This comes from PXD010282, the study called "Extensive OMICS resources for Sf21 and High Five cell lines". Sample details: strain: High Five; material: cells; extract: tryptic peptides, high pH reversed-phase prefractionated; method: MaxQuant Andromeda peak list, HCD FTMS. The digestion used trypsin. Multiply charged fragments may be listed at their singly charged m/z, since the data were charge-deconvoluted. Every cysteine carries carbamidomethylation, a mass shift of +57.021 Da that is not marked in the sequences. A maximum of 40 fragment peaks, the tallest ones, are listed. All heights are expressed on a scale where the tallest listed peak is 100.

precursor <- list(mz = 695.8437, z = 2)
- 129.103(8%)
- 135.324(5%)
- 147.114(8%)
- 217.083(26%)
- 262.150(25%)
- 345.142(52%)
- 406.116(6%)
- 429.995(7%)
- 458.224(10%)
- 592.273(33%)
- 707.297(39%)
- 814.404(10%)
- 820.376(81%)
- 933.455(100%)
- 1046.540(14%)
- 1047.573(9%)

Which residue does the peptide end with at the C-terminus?
It is arginine (R).

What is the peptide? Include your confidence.
1. SEQILLDSQDSR: 0.99

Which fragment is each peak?
b(2) 217.083 | y(2) 262.150 | b(3) 345.142 | b(4) 458.224 | y(5) 592.273 | y(6) 707.297 | y(7) 820.376 | y(8) 933.455 | y(9) 1046.540

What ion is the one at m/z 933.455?
Identity of m/z 933.455: y(8) - the last 8 residues (LLDSQDSR), charge 1+.